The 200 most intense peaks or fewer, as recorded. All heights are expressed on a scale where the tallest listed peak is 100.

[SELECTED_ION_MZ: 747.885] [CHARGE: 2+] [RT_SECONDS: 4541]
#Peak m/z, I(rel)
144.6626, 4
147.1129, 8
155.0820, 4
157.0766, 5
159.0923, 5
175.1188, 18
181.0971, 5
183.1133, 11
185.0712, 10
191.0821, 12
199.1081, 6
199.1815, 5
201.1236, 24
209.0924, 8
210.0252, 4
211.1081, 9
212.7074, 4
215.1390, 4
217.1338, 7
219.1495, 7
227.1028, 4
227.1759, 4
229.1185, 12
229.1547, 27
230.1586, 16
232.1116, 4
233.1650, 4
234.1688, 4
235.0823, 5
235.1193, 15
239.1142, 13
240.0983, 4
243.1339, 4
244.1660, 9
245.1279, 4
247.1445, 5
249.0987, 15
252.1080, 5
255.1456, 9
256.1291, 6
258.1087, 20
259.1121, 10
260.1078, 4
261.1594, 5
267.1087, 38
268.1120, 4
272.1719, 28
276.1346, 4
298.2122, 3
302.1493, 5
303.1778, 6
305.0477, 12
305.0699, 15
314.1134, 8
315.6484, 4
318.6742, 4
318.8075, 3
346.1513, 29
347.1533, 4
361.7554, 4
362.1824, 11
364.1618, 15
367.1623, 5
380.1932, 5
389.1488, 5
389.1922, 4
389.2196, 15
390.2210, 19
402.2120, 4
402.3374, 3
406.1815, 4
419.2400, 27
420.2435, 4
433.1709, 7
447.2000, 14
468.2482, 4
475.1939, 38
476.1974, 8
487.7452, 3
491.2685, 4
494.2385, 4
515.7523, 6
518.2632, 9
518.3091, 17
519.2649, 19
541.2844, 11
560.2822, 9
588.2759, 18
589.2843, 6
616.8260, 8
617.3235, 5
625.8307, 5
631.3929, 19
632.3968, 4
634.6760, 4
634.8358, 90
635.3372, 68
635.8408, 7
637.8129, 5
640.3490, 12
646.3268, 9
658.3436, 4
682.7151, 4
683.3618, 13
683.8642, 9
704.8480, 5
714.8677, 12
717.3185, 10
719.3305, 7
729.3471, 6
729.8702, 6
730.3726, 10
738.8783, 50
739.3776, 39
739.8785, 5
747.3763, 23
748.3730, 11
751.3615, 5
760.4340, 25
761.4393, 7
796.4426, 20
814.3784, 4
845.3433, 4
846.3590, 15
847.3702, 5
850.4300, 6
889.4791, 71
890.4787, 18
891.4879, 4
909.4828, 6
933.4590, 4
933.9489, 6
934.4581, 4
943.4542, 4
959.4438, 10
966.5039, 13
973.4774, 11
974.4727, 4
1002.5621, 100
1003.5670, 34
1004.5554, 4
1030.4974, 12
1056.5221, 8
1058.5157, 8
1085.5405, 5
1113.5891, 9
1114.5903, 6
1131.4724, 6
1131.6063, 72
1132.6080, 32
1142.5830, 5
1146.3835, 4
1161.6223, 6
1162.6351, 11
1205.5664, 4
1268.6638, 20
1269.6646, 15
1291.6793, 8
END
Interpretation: EPHEIEEIVFPR (0.99)
PTMs: none
Calculated monoisotopic mass: 1493.7514 Da
From protein: Cadherin-2 (Cdh2, P15116)
Residues: 134-145
Organism: Mus musculus
Residues whose order the peaks leave open: none
Fragment ions: y(1) (175.1188), y(2) (272.1719), y(3) (419.2400), y(4) (518.3091), y(5) (631.3929), y(6) (760.4340), y(7) (889.4791), y(8) (1002.5621), y(9) (1131.6063), y(10) (1268.6638), y(10)²⁺ (634.8358), y(11)²⁺ (683.3618), b(2) (227.1028), b(3) (364.1618), y(2)-NH3 (255.1456), y(3)-NH3 (402.2120), y(9)-H2O (1113.5891), y(10)-H2O²⁺ (625.8307), b(2)-H2O (209.0924), b(3)-H2O (346.1513), b(4)-H2O (475.1939), b(5)-H2O (588.2759), b(6)-H2O (717.3185), b(7)-H2O (846.3590), b(8)-H2O (959.4438), b(9)-H2O (1058.5157), a(2) (199.1081), prec-H2O²⁺ (738.8783), int. EI-CO (215.1390), int. FP-CO (217.1338), int. VF-CO (219.1495), int. PH (235.1193), int. HE-CO (239.1142), int. EI (243.1339), int. FP (245.1279), int. VF (247.1445), int. HE-H2O (249.0987), int. HE (267.1087), int. HEI-H2O (362.1824), int. HEI (380.1932), int. HE isotope (268.1120), b(3)-H2O isotope (347.1533), y(3) isotope (420.2435), b(4)-H2O isotope (476.1974), b(5)-H2O isotope (589.2843), y(5) isotope (632.3968), y(10)²⁺ isotope (635.3372), y(10)²⁺ 2nd isotope (635.8408), y(11)²⁺ isotope (683.8642), prec-H2O²⁺ isotope (739.3776), prec-H2O²⁺ 2nd isotope (739.8785), y(6) isotope (761.4393), y(7) isotope (890.4787), y(7) 2nd isotope (891.4879), y(8) isotope (1003.5670), y(9)-H2O isotope (1114.5903), y(9) isotope (1132.6080), y(10) isotope (1269.6646)

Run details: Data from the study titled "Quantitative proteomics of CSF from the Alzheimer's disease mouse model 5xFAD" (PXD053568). Taxonomy: Mus musculus. Sample conditions: material: cerebrospinal fluid. Enzyme used for proteolysis: trypsin. Which instrument and fragmentation? Q Exactive HF and HCD.